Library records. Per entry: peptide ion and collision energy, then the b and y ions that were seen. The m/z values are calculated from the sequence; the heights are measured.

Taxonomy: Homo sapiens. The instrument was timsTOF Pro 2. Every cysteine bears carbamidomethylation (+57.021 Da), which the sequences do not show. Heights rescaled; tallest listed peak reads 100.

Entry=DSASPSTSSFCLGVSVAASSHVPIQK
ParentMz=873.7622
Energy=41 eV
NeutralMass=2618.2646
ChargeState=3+
mass/charge,Abund,assignment
203.066,33,b2
274.103,72,b3
361.135,66,b4
458.188,68,b5
485.308,50,y4
584.377,32,y5
612.341,53,y12^2
646.268,11,b7
721.436,43,y6
733.300,61,b8
808.468,14,y7
826.943,10,y16^2
895.500,56,y8
966.537,28,y9
987.509,24,y19^2
1037.574,21,y10
1038.033,46,y20^2
1081.549,100,y21^2
1130.076,27,y22^2
1136.642,48,y11
1173.592,13,y23^2
1297.536,10,b13
1379.764,13,y14

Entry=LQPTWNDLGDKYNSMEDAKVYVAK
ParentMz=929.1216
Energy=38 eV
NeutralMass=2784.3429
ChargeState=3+
mass/charge,Abund,assignment
242.150,18,b2
480.282,15,y4
511.779,35,y9^2
577.300,61,y10^2
626.330,7,b5
677.837,16,y12^2
707.445,9,y6
716.349,32,b12^2
740.373,25,b6
778.482,72,y7
823.416,31,y14^2
909.441,8,y16^2
965.983,36,y17^2
1022.552,39,y9
1023.496,42,y18^2
1025.505,22,b9
1080.518,18,y19^2
1153.592,20,y10
1173.557,30,y20^2
1224.081,7,y21^2
1272.607,100,y22^2
1284.607,16,b22^2
1354.667,19,y12
1645.825,29,y14

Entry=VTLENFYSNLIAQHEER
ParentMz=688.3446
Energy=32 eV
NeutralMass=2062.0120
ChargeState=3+
mass/charge,Abund,assignment
304.162,14,y2
314.207,32,b3
433.204,32,y3
443.250,9,b4
498.267,19,y8^2
555.289,46,y9^2
557.293,25,b5
570.263,37,y4
598.805,100,y10^2
680.336,43,y11^2
698.322,8,y5
704.361,59,b6
753.870,27,y12^2
769.359,51,y6
810.892,29,y13^2
875.413,60,y14^2
882.443,57,y7
931.955,32,y15^2
982.479,17,y16^2
995.527,9,y8
1109.570,25,y9
1196.602,9,y10
1359.665,15,y11